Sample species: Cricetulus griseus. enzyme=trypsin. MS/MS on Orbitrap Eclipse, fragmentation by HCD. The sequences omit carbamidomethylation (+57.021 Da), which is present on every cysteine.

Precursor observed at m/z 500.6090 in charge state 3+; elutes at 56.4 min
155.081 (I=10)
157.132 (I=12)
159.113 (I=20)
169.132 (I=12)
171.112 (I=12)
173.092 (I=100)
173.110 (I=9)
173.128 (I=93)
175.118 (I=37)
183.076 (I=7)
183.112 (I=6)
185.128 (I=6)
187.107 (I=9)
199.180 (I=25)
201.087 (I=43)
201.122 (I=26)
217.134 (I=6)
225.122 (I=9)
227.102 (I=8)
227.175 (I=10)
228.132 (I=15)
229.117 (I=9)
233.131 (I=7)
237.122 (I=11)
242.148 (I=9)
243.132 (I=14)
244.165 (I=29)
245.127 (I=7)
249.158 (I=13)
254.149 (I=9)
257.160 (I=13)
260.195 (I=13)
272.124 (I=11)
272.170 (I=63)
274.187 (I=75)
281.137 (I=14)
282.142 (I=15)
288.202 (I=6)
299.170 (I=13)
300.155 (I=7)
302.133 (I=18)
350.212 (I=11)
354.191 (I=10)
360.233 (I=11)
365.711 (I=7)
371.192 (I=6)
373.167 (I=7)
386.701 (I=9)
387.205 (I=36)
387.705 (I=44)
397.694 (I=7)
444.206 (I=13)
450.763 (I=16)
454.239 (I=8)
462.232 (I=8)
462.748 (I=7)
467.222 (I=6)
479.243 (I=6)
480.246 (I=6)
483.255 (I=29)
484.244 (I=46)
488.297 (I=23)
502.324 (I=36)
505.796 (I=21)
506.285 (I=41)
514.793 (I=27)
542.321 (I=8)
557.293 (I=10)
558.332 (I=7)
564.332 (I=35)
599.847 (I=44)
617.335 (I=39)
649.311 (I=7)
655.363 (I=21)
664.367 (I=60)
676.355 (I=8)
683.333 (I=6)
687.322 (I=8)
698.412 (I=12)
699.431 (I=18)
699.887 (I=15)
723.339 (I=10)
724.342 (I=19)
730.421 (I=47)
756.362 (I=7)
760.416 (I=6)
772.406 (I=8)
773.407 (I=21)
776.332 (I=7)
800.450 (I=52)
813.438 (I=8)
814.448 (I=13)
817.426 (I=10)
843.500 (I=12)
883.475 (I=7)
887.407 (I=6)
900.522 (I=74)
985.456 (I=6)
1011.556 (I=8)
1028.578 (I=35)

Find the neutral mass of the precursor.
Taking the proton mass 1.00728 off the m/z and then multiplying by 3 gives 1498.805 Da.

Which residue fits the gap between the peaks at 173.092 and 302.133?
With a residue mass of 129.043, glutamate (E) matches the gap of 129.041.

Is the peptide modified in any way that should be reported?
Nope.

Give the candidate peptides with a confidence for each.
TAEAVQGLLEQGRK, 99%

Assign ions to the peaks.
155.081 (b2-18) | 173.092 (b2) | 272.124 (internal AEA) | 282.142 (internal EAV-18) | 299.170 (internal AVQ) | 300.155 (internal EAV) | 302.133 (b3) | 360.233 (y3) | 365.711 (y6^2) | 371.192 (internal LEQ) | 373.167 (b4) | 450.763 (y8^2) | 488.297 (y4) | 505.796 (y9-18^2) | 506.285 (y9-17^2) | 514.793 (y9^2) | 564.332 (y10^2) | 599.847 (y11^2) | 617.335 (y5) | 655.363 (y12-18^2) | 664.367 (y12^2) | 699.887 (y13^2) | 730.421 (y6) | 843.500 (y7) | 883.475 (b9) | 900.522 (y8) | 1011.556 (y9-17) | 1028.578 (y9)

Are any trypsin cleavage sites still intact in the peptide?
1, after R13.

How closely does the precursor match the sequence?
The expected m/z is 500.6107, making the error -3.5 ppm.

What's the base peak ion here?
m/z: 173.092 | Ion: b2 | Description: the first 2 residues (TA), charge 1+